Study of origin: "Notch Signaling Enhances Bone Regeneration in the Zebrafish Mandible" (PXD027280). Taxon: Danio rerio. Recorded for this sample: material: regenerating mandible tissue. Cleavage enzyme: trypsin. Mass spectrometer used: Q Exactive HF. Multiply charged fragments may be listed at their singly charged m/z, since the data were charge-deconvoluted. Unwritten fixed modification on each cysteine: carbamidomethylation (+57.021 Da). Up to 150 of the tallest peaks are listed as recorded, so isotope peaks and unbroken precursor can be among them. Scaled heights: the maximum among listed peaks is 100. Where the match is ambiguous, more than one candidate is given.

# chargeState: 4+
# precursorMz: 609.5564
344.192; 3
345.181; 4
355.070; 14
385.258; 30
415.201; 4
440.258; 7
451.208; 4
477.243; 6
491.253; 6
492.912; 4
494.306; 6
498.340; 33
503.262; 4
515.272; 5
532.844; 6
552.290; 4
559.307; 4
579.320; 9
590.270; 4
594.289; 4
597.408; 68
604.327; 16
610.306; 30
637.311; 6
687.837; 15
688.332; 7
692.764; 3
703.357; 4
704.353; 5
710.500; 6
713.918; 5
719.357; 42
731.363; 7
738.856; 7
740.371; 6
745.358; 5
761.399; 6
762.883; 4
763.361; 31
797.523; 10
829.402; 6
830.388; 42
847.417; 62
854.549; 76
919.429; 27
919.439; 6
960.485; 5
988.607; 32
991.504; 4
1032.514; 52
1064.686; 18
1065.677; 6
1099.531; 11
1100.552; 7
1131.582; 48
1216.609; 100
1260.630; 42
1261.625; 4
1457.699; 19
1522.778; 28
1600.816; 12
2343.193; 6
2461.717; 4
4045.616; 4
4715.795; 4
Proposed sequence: HLSDHLSELVENTLQDLEQSK
Conf.: near certain
Modified residues: none
Formula: C103H167N29O39
Mass error: -0.5 ppm
Matched intensity: 38%
Bonds covered: 11 of 20
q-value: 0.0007
Protein: Activating signal cointegrator 1 complex subunit 3 (snrnp200, B0S754)
Protein positions: 1776-1796
Organism: Danio rerio
Peak labels:
- y_3-H2O, 344.192
- y_3-NH3, 345.181
- y_7-H2O++, 415.201
- b_8-H2O++, 451.208
- y_4, 491.253
- b_5, 590.270
- y_5, 604.327
- b_12++, 687.837
- b_6, 703.357
- y_6, 719.357
- y_7-H2O, 829.402
- y_7-NH3, 830.388
- y_7, 847.417
- b_8, 919.429
- b_9, 1032.514
- b_10, 1131.582
- b_11, 1260.630
- b_11 iso1, 1261.625
- b_13-H2O, 1457.699